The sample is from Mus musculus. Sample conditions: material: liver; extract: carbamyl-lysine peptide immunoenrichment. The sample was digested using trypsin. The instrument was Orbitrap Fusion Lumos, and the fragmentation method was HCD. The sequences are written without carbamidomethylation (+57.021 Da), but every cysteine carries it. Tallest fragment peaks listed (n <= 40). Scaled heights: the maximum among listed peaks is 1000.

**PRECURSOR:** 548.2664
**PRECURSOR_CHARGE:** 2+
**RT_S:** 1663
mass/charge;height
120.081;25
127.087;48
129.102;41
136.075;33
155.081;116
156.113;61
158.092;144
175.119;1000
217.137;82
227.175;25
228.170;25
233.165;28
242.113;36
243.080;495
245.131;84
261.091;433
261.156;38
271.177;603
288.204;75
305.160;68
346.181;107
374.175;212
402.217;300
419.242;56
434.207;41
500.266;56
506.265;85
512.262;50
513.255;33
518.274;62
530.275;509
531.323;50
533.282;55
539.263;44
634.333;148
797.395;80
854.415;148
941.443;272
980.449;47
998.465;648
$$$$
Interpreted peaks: 175.119 y1 | 419.242 y3 | 533.282 y4 | 634.333 y5 | 797.395 y6 | 854.415 y7 | 941.443 y8 | 998.465 y9 | 155.081 b2 | 242.113 b3 | 158.092 y1-NH3 | 402.217 y3-NH3 | 980.449 y9-H2O | 127.087 a2 | 539.263 p-H2O²⁺ | 217.137 int(IM-CO) | 245.131 int(IM) | 136.075 imm. Y
Candidates, best first:
1. PGSGYTNIMR [0.99]
Monoisotopic mass: 1094.5179 Da
Error: +0.3 ppm
Protein match: Pyruvate kinase PKLR (Pklr, P53657)
Protein's organism: Mus musculus
Measured neutral mass: 1094.518 Da
Order not fixed by the main ion series: I8-M9